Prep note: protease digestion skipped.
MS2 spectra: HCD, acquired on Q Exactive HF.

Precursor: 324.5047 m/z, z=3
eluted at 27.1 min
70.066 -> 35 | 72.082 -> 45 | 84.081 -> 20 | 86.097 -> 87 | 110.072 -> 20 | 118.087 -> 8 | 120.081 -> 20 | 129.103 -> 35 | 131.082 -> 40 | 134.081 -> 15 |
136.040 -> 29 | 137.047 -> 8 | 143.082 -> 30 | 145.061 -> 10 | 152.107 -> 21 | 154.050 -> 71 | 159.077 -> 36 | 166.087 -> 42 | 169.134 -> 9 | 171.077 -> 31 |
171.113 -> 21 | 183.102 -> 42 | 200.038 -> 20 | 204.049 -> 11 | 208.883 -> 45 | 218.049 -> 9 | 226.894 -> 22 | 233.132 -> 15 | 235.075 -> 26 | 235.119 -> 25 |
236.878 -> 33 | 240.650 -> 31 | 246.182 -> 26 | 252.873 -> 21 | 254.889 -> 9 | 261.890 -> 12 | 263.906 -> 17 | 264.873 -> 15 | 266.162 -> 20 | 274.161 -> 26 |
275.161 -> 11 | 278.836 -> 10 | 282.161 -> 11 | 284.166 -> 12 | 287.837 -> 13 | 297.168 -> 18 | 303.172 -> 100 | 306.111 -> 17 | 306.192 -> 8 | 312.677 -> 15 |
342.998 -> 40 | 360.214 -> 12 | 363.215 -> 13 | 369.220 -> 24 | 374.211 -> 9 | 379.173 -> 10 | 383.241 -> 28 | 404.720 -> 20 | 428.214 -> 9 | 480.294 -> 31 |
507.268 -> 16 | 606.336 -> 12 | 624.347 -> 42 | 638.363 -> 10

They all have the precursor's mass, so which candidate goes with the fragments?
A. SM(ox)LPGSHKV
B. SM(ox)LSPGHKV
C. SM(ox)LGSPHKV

Best fit: C

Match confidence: very strong
Assigned peaks: 70.066 is immonium P | 72.082 is immonium V | 84.081 is immonium K-NH3 | 86.097 is immonium L/I | 110.072 is immonium H | 118.087 is y(1) | 171.077 is b(2)-CH4SO | 235.075 is b(2) | 240.650 is y(4)++ | 246.182 is y(2) | 275.161 is y(5)-H2O++ | 284.166 is y(5)++ | 303.172 is parent-CH4SO+++ | 312.677 is y(6)++ | 360.214 is y(7)-H2O++ | 363.215 is internal PHK | 369.220 is y(7)++ | 379.173 is internal GSPH | 383.241 is y(3) | 428.214 is b(5)-CH4SO | 480.294 is y(4) | 606.336 is y(6)-H2O | 624.347 is y(6)